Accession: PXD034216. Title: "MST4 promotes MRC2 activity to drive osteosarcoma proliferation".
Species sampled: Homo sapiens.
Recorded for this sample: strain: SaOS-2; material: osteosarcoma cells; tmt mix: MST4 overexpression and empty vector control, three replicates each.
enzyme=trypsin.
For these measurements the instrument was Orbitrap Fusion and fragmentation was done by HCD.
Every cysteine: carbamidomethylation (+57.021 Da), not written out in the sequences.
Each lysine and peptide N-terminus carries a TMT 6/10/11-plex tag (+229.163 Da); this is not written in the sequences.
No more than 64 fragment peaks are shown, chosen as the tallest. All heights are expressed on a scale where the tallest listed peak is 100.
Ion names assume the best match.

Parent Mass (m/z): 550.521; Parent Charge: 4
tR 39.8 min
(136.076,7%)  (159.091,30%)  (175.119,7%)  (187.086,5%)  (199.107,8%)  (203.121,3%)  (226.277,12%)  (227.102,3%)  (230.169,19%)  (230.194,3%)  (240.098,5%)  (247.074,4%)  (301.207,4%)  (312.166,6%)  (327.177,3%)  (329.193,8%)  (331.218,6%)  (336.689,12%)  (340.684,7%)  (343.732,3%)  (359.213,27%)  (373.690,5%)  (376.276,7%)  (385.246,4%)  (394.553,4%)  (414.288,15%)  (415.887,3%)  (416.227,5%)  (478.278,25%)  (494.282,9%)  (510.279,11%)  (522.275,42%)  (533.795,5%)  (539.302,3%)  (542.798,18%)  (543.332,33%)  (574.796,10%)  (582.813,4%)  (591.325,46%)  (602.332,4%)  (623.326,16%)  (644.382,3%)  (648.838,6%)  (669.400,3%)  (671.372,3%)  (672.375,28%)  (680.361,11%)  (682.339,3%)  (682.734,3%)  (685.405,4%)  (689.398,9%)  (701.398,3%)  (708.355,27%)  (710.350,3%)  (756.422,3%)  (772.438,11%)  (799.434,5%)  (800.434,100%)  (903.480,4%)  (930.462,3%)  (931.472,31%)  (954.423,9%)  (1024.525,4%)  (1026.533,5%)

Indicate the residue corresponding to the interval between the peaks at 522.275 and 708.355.
The gap equals 186.080 and corresponds to tryptophan (W), which has a residue mass of 186.079.

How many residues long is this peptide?
Residue count: 14.

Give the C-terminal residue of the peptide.
Arginine, symbol R.

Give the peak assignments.
y1 at 175.119; y3 at 329.193; y4(2+) at 343.732; y7(2+) at 510.279; y8(2+) at 574.796; y9(2+) at 623.326; y9(3+) at 415.887; b1 at 359.213; b2 at 522.275; b3 at 708.355; b5 at 954.423; y3-NH3 at 312.166; y7-CH4SO(2+) at 478.278; y8-CH4SO(2+) at 542.798; y9-CH4SO(2+) at 591.325; a1 at 331.218; a2 at 494.282; a3 at 680.361; immonium Y at 136.076; immonium W at 159.091; tag ion at 230.169

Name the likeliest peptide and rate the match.
EYWMDPEGEM[Oxidation]KPGR
Certainty: near certain, 99%